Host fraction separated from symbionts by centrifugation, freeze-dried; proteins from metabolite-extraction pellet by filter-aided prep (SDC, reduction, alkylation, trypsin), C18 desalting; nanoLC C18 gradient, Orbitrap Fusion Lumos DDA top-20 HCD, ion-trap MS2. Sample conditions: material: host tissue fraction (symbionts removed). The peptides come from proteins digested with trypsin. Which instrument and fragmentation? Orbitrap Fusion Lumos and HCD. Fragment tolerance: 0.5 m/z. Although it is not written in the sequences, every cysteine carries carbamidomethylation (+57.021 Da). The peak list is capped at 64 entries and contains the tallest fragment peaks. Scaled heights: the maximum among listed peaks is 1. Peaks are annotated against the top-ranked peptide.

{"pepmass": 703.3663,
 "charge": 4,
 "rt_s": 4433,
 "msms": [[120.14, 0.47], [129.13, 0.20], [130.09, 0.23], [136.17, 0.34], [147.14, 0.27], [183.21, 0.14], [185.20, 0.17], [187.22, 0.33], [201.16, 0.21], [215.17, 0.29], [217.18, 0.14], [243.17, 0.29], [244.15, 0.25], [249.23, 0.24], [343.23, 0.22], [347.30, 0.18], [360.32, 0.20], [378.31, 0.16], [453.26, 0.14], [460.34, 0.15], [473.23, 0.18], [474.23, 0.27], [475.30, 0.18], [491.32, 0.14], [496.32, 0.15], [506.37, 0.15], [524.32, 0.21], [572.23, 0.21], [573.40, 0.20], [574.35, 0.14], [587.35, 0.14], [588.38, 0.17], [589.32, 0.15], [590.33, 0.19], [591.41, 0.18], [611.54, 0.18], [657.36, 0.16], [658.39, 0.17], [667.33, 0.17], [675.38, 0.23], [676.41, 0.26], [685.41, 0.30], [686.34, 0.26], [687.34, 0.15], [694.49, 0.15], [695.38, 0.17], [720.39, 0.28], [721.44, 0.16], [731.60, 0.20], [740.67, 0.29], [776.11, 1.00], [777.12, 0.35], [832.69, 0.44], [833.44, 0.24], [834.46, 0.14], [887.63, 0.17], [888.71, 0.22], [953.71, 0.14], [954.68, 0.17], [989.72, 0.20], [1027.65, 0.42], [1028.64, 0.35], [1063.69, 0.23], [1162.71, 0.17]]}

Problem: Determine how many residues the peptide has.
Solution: Residue count: 25.

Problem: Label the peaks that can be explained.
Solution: 776.11 y14(2+); 832.69 y15(2+); 1027.65 y9; 136.17 Imm-Y; 187.22 a2; 685.41 y6-17; 215.17 b2; 243.17 y2-17; 740.67 y13(2+); 720.39 b6; 147.14 y1; 833.44 b7; 130.09 y1-17; 573.40 y5; 129.13 y1-18; 989.72 y18(2+) or b18-18(2+); 347.30 y3; 611.54 y11(2+); 588.38 b5-17; 721.44 b6 M+1; 378.31 b3; 657.36 b12-18(2+); 460.34 y4; 834.46 b7 M+1; 491.32 b4; 587.35 b5-18

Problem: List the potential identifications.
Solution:
- ITYINDLADQLAEEGHPDIELISLK: firm

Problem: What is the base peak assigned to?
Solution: The identity of the m/z 776.11 peak is y14(2+): the last 14 residues (AEEGHPDIELISLK), charge 2+.

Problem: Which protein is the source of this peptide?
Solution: Spectrin alpha chain (A0A913XIN2), residues 209 to 233.

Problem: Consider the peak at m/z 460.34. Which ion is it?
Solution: m/z 460.34 is assigned as y4, that is, the last 4 residues (ISLK), charge 1+.

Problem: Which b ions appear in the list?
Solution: b2, b3, b4, b6 and b7.